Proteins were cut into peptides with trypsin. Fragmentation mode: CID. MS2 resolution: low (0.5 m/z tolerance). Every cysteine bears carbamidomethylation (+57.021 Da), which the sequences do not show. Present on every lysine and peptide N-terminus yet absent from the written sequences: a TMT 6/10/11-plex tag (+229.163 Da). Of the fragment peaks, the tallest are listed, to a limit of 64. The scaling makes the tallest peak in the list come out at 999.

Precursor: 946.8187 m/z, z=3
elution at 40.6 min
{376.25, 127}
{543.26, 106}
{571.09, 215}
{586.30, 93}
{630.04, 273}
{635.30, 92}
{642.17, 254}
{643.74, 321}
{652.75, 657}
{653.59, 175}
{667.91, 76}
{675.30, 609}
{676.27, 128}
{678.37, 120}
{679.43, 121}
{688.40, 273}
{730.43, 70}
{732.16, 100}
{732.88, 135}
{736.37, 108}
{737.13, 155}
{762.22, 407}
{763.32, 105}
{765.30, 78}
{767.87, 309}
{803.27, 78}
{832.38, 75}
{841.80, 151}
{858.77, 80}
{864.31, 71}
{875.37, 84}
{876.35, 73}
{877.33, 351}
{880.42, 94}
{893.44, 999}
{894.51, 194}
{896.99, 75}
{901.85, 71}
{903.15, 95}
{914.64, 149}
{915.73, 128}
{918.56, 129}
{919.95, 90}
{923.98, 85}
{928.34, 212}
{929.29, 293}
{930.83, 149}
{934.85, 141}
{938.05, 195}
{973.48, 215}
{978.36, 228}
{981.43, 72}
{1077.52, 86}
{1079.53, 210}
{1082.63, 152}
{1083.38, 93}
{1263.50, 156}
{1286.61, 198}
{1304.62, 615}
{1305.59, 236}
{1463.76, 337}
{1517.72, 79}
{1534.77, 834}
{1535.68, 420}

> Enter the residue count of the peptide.
Its length is 23 residues.

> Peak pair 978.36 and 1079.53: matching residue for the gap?
The distance between the peaks is 101.17, which fits the residue mass of threonine (T), 101.05.

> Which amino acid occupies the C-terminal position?
The residue is lysine (K).

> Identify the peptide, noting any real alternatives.
  SLFTSQPSGEAEAPQTTDSPTTK (0.99)

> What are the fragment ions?
376.25 y1
652.75 y10^2
667.91 b11^2
675.30 y4
676.27 y4 isotope
678.37 b4
679.43 y11-H2O^2
688.40 y11^2
732.16 b12^2
762.22 y5
763.32 y5 isotope
765.30 b5
767.87 b13^2
875.37 b6-H2O
877.33 y6
880.42 b15^2
893.44 b6
894.51 b6 isotope
930.83 b16^2
973.48 y17^2 or b7-NH3
978.36 y7
981.43 b17^2
1077.52 b8
1079.53 y8
1082.63 b19^2
1263.50 b10
1286.61 y10-H2O
1304.62 y10
1305.59 y10 isotope
1463.76 b12
1517.72 b13-NH3
1534.77 b13
1535.68 b13 isotope

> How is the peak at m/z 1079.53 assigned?
The peak at m/z 1079.53 comes from y8, that is, the last 8 residues (TTDSPTTK), charge 1+.

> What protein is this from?
Inactive tyrosine-protein kinase PEAK1 (PEAK1, Q9H792), residues 819 to 841.

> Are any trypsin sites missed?
No site was missed.